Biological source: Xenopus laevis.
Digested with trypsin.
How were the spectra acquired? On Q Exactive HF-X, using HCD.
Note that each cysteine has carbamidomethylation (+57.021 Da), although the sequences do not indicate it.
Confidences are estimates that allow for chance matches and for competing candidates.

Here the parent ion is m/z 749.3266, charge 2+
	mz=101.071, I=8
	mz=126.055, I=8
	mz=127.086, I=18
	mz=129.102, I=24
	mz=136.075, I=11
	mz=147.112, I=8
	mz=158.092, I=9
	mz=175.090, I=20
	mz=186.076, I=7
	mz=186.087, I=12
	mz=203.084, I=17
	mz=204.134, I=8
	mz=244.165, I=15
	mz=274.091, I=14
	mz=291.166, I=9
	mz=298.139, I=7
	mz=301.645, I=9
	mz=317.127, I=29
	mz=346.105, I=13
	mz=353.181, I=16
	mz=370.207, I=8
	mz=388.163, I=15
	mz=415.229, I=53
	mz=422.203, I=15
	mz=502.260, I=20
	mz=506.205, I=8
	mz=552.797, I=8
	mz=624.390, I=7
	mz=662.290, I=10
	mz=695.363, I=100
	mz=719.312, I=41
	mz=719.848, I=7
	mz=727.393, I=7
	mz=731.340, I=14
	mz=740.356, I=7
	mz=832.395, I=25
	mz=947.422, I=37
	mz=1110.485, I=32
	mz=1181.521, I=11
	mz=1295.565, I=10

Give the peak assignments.
- 129.102: y1-H2O
- 136.075: Imm-Y
- 147.112: y1
- 158.092: internal NA-CO
- 175.090: a2
- 186.087: internal NA
- 203.084: b2
- 204.134: y2
- 317.127: b3
- 388.163: b4
- 415.229: y5
- 502.260: y6
- 662.290: y7
- 719.312: y8
- 832.395: y9
- 947.422: y10
- 1110.485: y11
- 1181.521: y12
- 1295.565: y13

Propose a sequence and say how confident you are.
AMNAYDLGCSPGGGK
Reliability: 0.99
Other candidates: none in contention

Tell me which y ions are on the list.
y1, y2, y5, y6, y7, y8, y9, y10, y11, y12 and y13.

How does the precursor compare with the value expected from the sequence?
m/z calculated: 749.3267. Resulting error: -0.1 ppm.

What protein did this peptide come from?
Complement C4A (Rodgers blood group) L homeolog precursor (c4a.L, Q91741), residues 611 to 625 (other genes whose proteins hold it: 2).